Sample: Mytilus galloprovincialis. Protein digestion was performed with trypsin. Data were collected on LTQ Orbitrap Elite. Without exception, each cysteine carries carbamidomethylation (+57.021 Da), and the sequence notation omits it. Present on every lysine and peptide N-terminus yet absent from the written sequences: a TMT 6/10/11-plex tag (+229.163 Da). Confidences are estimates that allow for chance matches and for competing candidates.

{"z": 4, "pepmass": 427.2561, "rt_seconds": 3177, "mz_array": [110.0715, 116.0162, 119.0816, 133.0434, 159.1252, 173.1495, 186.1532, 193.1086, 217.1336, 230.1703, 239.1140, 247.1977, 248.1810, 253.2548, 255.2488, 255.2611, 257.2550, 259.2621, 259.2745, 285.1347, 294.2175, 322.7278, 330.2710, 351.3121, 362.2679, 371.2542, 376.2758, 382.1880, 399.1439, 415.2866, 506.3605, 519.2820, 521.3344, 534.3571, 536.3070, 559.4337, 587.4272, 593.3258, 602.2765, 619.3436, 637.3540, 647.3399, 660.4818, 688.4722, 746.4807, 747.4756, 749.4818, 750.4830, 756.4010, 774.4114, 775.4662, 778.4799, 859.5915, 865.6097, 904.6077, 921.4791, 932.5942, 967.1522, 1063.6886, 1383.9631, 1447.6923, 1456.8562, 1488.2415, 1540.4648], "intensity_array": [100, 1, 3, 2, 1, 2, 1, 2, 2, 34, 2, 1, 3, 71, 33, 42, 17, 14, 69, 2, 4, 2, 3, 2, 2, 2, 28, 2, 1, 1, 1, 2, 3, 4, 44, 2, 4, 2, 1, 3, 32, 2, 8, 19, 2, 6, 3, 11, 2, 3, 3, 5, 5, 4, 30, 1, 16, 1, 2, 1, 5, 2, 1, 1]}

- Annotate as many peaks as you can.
  376.2758 y1 +K, 536.3070 y2 +C, 637.3540 y3 +T, 774.4114 y4 +H, 921.4791 y5 +F, 587.4272 b1 +K, 294.2175 b1^2, 688.4722 b2 +T, 932.5942 b4 +PF, 519.2820 y2-NH3, 619.3436 y3-H2O, 756.4010 y4-H2O, 559.4337 a1, 660.4818 a2, 382.1880 int. PFH, 399.1439 int. HTC, 110.0715 imm(H), 133.0434 imm(C(cam)), 230.1703 tag ion

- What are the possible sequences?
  {"KTPFHTCK": 0.99}

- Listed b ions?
  b1, b2 and b4.

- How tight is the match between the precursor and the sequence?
  The deviation from the calculated m/z of 427.2561 is -0.1 ppm.